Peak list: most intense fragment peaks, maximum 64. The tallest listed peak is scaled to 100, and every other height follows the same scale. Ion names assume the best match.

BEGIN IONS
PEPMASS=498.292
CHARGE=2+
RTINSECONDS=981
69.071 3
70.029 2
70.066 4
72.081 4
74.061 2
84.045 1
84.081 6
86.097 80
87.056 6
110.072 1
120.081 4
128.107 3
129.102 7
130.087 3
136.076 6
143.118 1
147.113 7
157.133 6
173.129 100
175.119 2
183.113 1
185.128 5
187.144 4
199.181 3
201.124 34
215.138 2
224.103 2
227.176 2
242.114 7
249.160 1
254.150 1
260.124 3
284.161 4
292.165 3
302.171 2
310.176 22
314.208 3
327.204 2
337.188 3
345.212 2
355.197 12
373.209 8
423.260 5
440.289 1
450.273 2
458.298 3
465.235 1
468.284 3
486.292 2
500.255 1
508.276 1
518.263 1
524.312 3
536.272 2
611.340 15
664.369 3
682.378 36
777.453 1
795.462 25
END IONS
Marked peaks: {"y1 +K": 147.113, "y2 +Y": 310.176, "y3 +I": 423.260, "y4 +T": 524.312, "y5 +S": 611.340, "y6 +A": 682.378, "y7 +I": 795.462, "b2 +SL": 201.124, "b3 +I": 314.208, "y1-H2O": 129.102, "y1-NH3": 130.087, "y2-H2O": 292.165, "y6-H2O": 664.369, "y7-H2O": 777.453, "b2-H2O": 183.113, "a2": 173.129, "int IA-CO": 157.133, "int IA": 185.128, "int TI-CO": 187.144, "int LI-CO": 199.181, "int TI": 215.138, "int LI": 227.176, "int AST-H2O": 242.114, "int AST": 260.124, "int STI-H2O": 284.161, "int STI": 302.171, "int IAST": 373.209, "int STIY": 465.235, "imm. T": 74.061, "imm. K-NH3": 84.081, "imm. L/I": 86.097, "imm. Y": 136.076}
Candidate: SLIASTIYK
Certainty: 99%
Modified residues: none; Formula: C46H78N10O14; Monoisotopic mass: 994.5699 Da; Matched intensity: 85%; Bonds covered: 7 of 8; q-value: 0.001; Order not shown by the fragments: S1-L2

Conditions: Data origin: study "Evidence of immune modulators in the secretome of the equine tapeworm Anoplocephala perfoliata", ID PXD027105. Sample details: organism: Anoplocephala perfoliata; material: excretory-secretory products (culture supernatant of adult worms); medium: supplemented DMEM; time: 5 h in vitro maintenance. Cleavage enzyme: trypsin. Instrument: Q Exactive HF.